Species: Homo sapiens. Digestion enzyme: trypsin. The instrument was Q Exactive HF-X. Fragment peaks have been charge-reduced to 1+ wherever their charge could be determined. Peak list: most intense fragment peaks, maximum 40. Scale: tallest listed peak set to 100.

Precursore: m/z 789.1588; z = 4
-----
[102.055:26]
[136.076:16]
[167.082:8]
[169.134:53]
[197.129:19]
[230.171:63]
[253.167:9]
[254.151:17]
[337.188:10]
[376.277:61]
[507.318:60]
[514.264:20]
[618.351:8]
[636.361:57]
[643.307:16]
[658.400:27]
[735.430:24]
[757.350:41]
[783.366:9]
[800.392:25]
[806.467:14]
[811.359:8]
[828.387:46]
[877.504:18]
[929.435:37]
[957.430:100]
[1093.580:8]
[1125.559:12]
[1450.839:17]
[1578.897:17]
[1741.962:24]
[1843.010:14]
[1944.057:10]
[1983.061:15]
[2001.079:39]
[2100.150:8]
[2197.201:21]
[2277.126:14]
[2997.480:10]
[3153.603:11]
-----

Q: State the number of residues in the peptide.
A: 24 amino acid residues.

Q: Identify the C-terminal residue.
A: Lysine [K].

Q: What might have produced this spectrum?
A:
  LREDENAEPVGTTYQK[TMT6plex]TDAAVEMK[TMT6plex] (very high, 99%)

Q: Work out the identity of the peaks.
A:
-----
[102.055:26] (immonium E)
[136.076:16] (immonium Y)
[167.082:8] (unknown)
[169.134:53] (internal PV-CO)
[197.129:19] (internal PV)
[230.171:63] (intact tag)
[253.167:9] (b_2-NH3)
[254.151:17] (internal PVG)
[337.188:10] (unknown)
[376.277:61] (y_1)
[507.318:60] (y_2)
[514.264:20] (b_4)
[618.351:8] (y_3-H2O)
[636.361:57] (y_3)
[643.307:16] (b_5)
[658.400:27] (unknown)
[735.430:24] (y_4)
[757.350:41] (b_6)
[783.366:9] (unknown)
[800.392:25] (a_7)
[806.467:14] (y_5)
[811.359:8] (b_7-NH3)
[828.387:46] (b_7)
[877.504:18] (y_6)
[929.435:37] (a_8)
[957.430:100] (b_8)
[1093.580:8] (y_8)
[1125.559:12] (unknown)
[1450.839:17] (y_9)
[1578.897:17] (y_10)
[1741.962:24] (y_11)
[1843.010:14] (y_12)
[1944.057:10] (y_13)
[1983.061:15] (y_14-H2O)
[2001.079:39] (y_14)
[2100.150:8] (y_15)
[2197.201:21] (y_16)
[2277.126:14] (b_18)
[2997.480:10] (unknown)
[3153.603:11] (unknown)
-----

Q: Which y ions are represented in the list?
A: y1, y2, y3, y4, y5, y6, y8, y9, y10, y11, y12, y13, y14, y15 and y16.

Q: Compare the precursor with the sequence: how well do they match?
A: Error -0.1 ppm vs. calculated m/z 789.1589.

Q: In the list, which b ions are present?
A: b4, b5, b6, b7, b8 and b18.